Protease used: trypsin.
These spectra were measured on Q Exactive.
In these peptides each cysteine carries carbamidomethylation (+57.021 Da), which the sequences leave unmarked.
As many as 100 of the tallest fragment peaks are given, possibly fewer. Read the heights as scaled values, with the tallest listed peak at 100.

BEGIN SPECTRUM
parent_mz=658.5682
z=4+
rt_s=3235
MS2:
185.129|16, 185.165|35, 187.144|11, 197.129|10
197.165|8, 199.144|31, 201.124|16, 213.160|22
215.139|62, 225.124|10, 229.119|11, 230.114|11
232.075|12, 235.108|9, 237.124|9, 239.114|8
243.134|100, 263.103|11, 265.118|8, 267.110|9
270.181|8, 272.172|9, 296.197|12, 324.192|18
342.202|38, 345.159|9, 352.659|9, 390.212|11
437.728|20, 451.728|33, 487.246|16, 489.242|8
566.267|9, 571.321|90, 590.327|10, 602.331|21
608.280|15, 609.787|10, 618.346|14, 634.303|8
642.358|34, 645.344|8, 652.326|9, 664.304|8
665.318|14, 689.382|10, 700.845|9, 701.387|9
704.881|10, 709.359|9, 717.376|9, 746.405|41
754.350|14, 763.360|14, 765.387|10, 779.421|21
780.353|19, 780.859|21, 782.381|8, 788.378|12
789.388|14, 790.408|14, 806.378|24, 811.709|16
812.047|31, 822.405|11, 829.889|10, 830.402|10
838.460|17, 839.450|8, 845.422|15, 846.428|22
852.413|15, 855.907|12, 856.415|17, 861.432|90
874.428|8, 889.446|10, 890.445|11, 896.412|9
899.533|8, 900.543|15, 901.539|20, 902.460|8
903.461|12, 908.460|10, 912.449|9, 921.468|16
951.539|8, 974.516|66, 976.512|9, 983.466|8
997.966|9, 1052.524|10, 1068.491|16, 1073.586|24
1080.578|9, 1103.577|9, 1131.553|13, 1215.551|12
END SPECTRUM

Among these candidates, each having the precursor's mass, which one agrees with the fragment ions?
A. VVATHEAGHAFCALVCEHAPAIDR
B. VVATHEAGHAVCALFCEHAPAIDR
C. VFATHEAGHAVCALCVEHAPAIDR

Best fit: B

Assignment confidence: secure
Ion assignments: b2 = 199.144, b3 = 270.181, internal CAL = 345.159, y7^2 = 390.212, b9^2 = 451.728, b10^2 = 487.246, y5 = 571.321, y10^2 = 608.280, y6 = 642.358, b13^2 = 652.326, y20^3 = 754.350, b8 = 765.387, y7 = 779.421, y13^2 = 780.353, y13^2 isotope = 780.859, b15^2 = 782.381, y22^3 = 811.709, y22^3 isotope = 812.047, y14^2 = 829.889, y15-18^2 = 856.415, y8-18 = 890.445, b9 = 902.460, y8 = 908.460, y18^2 = 997.966, y9 = 1068.491, y10 = 1215.551